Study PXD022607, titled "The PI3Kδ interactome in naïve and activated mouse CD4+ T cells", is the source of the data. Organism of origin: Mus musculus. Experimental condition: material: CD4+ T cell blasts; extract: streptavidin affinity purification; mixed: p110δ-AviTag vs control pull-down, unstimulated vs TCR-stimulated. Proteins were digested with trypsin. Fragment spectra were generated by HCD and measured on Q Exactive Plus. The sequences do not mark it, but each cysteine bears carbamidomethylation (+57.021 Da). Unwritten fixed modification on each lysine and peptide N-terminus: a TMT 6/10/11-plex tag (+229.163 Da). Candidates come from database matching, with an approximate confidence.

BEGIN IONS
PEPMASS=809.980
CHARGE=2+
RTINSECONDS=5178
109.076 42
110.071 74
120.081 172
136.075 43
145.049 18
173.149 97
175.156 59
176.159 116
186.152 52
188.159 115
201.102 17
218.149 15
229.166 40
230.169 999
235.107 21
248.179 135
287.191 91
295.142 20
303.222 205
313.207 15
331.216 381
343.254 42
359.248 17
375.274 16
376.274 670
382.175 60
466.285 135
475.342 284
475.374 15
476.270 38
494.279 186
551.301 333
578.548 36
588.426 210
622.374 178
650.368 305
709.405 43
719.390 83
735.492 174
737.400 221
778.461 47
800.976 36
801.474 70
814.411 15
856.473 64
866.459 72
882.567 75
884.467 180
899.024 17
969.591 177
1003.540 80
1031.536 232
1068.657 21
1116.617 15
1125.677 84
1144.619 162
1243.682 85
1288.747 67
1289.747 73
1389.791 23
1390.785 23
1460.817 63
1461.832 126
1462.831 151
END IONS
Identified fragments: 230.169 = tag ion | 376.274 = y1 | 331.216 = b1 | 551.301 = b3 | 650.368 = b4 | 475.342 = y2 | 1031.536 = b7 | 737.400 = b5 | 588.426 = y3 | 303.222 = a1 | 494.279 = b2 | 884.467 = b6 | 622.374 = a4 | 969.591 = y6 | 735.492 = y4 | 120.081 = immonium F | 1144.619 = b8 | 466.285 = a2 | 1243.682 = b9 | 1125.677 = y8 | 719.390 = b5-H2O | 1003.540 = a7 | 882.567 = y5 | 1289.747 = y9 13C | 866.459 = b6-H2O | 801.474 = precursor-NH3²⁺ | 1288.747 = y9 | 856.473 = a6 | 382.175 = int. SFF | 136.075 = immonium Y | 709.405 = a5 | 476.270 = b2-H2O | 800.976 = precursor-H2O²⁺ | 1068.657 = y7 | 235.107 = int. SF | 295.142 = int. FF | 359.248 = y1-NH3 | 1116.617 = a8
First choice: TYGVSFFLVK [99%]
Modified residues: only the fixed ones | Formula: C74[13C]8H125N13[15N]2O18 | Calculated mass: 1617.9536 Da | Matched intensity: 81% | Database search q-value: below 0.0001 | Precursor neutral mass: 1617.945 Da